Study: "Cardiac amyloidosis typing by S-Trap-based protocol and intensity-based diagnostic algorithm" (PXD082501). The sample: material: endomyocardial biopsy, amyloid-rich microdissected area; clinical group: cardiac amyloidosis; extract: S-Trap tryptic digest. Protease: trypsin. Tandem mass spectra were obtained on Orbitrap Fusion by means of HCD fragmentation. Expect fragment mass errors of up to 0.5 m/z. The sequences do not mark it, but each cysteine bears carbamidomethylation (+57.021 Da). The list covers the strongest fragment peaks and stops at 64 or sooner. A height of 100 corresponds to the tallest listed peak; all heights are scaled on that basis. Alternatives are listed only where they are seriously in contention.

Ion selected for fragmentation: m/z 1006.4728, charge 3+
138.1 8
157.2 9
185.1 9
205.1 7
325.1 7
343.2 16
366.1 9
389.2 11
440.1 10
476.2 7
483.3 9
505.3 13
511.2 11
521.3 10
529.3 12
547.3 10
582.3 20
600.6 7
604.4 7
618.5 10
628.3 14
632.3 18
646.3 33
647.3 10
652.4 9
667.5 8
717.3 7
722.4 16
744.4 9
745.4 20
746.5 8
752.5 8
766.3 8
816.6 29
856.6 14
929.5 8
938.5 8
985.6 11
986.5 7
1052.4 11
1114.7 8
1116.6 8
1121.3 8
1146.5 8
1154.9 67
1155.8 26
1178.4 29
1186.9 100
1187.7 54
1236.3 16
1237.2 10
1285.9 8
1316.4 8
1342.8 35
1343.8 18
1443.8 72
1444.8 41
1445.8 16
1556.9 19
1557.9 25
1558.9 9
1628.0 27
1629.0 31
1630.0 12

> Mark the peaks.
505.3: y4; 652.4: y5 +F; 856.6: y7 +GF; 985.6: y8 +E; 1114.7: y9 +E; 1285.9: y11 +GN; 1342.8: y12 +G; 1443.8: y13 +T; 1556.9: y14 +I; 1628.0: y15 +A; 1052.4: y19^2; 1186.9: y22^2 +PGD; 1236.3: y23^2 +V; 938.5: y27^3; 205.1: b2 +M[Oxidation]G; 389.2: b4 +PS; 476.2: b5 +S; 547.3: b6 +A; 646.3: b7 +V; 529.3: b6-18; 628.3: b7-18; 722.4: y13^2 or b15-18^2; 647.3: b7+i; 986.5: y8+i; 1343.8: y12+i; 1444.8: y13+i; 1629.0: y15+i

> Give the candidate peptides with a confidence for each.
M[Oxidation]GPSSAVPGDSM[Oxidation]QLAITGGNEEGFFTTRK, confident

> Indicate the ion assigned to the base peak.
The signal at m/z 1186.9 is annotated y22^2: the last 22 residues (PGDSMQLAITGGNEEGFFTTRK), charge 2+.

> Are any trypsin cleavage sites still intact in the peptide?
1 missed: after R28.

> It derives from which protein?
Isoform C of Fibulin-1 (FBLN1, P23142-4), residues 606 to 634.

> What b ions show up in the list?
b2, b4, b5, b6 and b7.